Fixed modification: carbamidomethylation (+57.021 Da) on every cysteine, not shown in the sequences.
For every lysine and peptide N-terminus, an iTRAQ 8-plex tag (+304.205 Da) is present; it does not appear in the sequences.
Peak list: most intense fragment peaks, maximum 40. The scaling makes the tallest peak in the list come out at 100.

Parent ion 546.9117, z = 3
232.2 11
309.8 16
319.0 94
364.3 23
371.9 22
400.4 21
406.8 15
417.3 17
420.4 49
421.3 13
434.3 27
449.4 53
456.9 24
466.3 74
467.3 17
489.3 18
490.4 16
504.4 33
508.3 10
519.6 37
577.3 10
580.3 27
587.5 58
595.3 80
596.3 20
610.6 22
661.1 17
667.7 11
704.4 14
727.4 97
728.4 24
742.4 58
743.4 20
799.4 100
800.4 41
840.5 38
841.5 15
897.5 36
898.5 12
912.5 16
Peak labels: 232.2: y2, 371.9: y6++, 400.4: y7++, 420.4: b1, 421.3: b1 isotope, 449.4: b5++, 456.9: y8++, 466.3: y4, 467.3: y4 isotope, 577.3: y5-H2O, 580.3: b2, 587.5: b7++, 595.3: y5, 596.3: y5 isotope, 610.6: y10++, 661.1: b8++, 704.4: b9++, 727.4: b3, 728.4: b3 isotope, 742.4: y6, 743.4: y6 isotope, 799.4: y7, 800.4: y7 isotope, 840.5: b4, 841.5: b4 isotope, 897.5: b5, 898.5: b5 isotope, 912.5: y8
Proposed peptide: DCM[Oxidation]LGM[Oxidation]EFSGR 99%
PTMs: oxidation on M3 and oxidation on M6 | Chemical formula: C59[13C]7H107N18[15N]O23S3 | Share of listed intensity explained: 76% | Bonds covered: 9 of 10 | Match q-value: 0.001 | Order not shown by the fragments: G10-R11

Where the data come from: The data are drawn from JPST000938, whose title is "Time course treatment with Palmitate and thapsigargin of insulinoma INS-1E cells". In terms of species, the sample is from Rattus rattus. Sample conditions: material: INS-1E insulinoma cells; strain: INS-1E. Proteolysis: trypsin. The instrument was LTQ Orbitrap Velos, and the fragmentation method was CID. MS2 resolution: low (0.5 m/z tolerance).